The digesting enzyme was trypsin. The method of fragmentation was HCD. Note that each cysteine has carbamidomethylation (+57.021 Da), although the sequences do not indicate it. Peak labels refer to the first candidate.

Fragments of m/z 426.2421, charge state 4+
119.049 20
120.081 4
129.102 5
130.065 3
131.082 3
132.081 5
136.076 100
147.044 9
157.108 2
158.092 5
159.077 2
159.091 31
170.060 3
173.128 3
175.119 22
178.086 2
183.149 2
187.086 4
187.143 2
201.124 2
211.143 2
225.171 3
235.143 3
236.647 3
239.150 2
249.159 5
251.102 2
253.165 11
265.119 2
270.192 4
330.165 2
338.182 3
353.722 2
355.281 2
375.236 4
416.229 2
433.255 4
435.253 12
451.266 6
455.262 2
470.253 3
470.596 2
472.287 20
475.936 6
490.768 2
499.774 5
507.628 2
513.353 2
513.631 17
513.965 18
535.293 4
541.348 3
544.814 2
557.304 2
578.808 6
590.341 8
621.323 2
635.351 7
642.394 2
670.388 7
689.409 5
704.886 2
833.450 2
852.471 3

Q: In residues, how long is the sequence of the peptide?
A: Length: 13 residues.

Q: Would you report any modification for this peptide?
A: Modifications to report: none.

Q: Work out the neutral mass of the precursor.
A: The value is 1700.939 Da, the product of (m/z − 1.00728) and 4.

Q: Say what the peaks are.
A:
* 175.119 = y1
* 338.182 = y2
* 451.266 = y3
* 353.722 = y5(2+)
* 435.253 = y6(2+)
* 499.774 = y7(2+)
* 535.293 = y8(2+)
* 578.808 = y9(2+)
* 635.351 = y10(2+)
* 475.936 = y11(3+)
* 513.631 = y12(3+)
* 433.255 = b3
* 833.450 = b7
* 157.108 = y1-18
* 158.092 = y1-17
* 590.341 = y4-17
* 689.409 = y5-17
* 852.471 = y6-17
* 490.768 = y7-18(2+)
* 704.886 = y11-17(2+)
* 416.229 = b3-17
* 249.159 = a2
* 131.082 = internal SA-28
* 159.077 = internal SA
* 173.128 = internal LS-28
* 201.124 = internal LS
* 270.192 = internal LR
* 136.076 = Y immonium
* 513.965 = y12(3+) 13C

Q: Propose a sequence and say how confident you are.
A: YLRLSAEYVRLYR - very strong